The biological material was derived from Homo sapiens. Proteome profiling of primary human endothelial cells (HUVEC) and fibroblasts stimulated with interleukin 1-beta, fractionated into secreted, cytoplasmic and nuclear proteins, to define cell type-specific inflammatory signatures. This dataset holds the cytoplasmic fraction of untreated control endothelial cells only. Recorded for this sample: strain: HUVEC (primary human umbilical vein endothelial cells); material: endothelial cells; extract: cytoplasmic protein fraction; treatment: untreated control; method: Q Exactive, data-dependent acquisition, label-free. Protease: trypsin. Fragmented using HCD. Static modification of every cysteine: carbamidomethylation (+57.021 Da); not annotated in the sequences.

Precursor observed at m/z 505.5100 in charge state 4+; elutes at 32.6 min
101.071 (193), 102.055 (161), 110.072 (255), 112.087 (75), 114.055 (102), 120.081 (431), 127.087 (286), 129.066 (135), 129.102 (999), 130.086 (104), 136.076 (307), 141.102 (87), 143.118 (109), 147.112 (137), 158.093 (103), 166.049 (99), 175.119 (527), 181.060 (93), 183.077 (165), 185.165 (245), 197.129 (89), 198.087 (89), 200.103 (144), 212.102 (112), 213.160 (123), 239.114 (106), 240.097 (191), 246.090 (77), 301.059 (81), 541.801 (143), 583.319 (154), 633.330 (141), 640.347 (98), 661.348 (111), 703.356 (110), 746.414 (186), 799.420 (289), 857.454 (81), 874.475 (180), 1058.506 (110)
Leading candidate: AQQQLEN[+0.9840]GFKQLENSKR
Probability correct: 90%
Formula: C85H139N27O30 | Calculated mass: 2018.0181 Da | Mass error: -3.6 ppm | Explained intensity: 35% | Taxon: Homo sapiens | Stretches of unproven order: A1-Q2, Q3-E6, N7-K10, E13-K16
Peak identities: 175.119 (y(1)), 633.330 (y(5)), 746.414 (y(6)), 874.475 (y(7)), 661.348 (y(11)++), 200.103 (b(2)), 158.093 (y(1)-NH3), 857.454 (y(7)-NH3), 183.077 (b(2)-NH3), 101.071 (immonium Q), 102.055 (immonium E), 112.087 (immonium R-NH3), 120.081 (immonium F)